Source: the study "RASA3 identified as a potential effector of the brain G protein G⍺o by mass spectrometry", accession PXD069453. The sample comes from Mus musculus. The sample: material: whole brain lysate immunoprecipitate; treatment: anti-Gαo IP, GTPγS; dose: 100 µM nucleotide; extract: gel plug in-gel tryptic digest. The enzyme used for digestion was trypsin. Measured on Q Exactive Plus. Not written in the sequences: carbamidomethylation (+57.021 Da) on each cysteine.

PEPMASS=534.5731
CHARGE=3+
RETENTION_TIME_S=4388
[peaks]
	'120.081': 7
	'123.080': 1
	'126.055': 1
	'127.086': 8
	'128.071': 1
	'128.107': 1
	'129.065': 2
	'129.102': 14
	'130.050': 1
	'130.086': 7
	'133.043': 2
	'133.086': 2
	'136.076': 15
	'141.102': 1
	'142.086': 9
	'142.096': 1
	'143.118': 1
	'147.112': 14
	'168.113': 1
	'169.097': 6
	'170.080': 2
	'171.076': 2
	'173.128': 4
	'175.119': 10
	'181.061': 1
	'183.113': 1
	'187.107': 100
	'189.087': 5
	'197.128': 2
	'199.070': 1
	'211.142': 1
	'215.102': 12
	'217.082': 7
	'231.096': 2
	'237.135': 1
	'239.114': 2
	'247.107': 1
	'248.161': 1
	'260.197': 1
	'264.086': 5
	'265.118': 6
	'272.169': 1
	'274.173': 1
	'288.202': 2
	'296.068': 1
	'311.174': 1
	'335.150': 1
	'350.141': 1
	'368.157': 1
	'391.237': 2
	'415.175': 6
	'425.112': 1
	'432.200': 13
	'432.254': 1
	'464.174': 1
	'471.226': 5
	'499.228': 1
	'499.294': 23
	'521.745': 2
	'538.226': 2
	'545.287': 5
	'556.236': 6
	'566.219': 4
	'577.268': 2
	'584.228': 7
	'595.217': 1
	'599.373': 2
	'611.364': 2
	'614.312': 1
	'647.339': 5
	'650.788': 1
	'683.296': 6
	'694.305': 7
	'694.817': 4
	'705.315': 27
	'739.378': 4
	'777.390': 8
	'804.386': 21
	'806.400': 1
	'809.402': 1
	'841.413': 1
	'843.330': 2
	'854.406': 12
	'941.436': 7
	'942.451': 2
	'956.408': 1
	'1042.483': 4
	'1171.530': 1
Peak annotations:
ion	m/z
imm(C(cam))	133.043
y1	175.119
a2	187.107
int(SE-CO)	189.087
int(SE-H2O)	199.070
int(LP)	211.142
b2	215.102
int(SE)	217.082
int(ET)	231.096
int(HV)	237.135
int(TH)	239.114
y2	335.150
int(ETH)	368.157
y3-NH3	415.175
y3	432.200
y7²⁺	471.226
y8²⁺	521.745
y4	545.287
y9-H2O²⁺	577.268
y10²⁺	650.788
y11²⁺	694.305
y5	705.315
y6	804.386
y7	941.436
y8	1042.483
y9	1171.530
Possible identities:
1. DVSEETHVCLPCR (confidence 99%)
Protein match: Metabotropic glycine receptor (Gpr158, Q8C419) | Location: 384-396 | Taxon: Mus musculus | Residues whose order the peaks leave open: D1-V2